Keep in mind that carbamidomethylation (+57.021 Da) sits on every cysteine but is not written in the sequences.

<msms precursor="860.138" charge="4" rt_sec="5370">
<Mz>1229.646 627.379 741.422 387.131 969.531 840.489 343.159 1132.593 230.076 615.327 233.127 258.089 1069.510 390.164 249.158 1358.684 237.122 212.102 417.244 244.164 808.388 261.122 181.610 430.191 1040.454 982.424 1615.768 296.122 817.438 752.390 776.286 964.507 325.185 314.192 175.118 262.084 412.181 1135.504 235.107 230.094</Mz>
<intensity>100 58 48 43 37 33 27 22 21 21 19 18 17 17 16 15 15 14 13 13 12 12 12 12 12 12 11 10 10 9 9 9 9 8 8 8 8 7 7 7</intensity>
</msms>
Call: NDLSYAGNFLNM[Oxidation]MFSTPCEPYEVNPILER
Confidence in the match: weak, 50%
Alternative assignments: NDLSYAGNFLNMM[Oxidation]FSTPCEPYEVNPILER, weak, 50%
These differ only in where the modification sits.
Precursor neutral mass: 3436.523 Da
Ions assigned, assuming the first: 175.118 -> y1, 417.244 -> y3, 627.379 -> y5, 314.192 -> y5++, 741.422 -> y6, 840.489 -> y7, 969.531 -> y8, 1132.593 -> y9, 1229.646 -> y10, 615.327 -> y10++, 1358.684 -> y11, 1615.768 -> y13, 808.388 -> y13++, 230.076 -> b2, 343.159 -> b3, 430.191 -> b4, 982.424 -> b9, 412.181 -> b4-H2O, 212.102 -> internal NP, 230.094 -> internal PC-CO, 233.127 -> internal PY-CO, 235.107 -> internal YA, 258.089 -> internal PC, 261.122 -> internal PY, 262.084 -> internal NM[Oxidation], 325.185 -> internal NPI, 387.131 -> internal PCE, 390.164 -> internal EPY, 776.286 -> internal PCEPYE

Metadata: Protein digestion was performed with trypsin. Fragmentation was carried out by HCD, with Orbitrap Fusion Lumos as the instrument.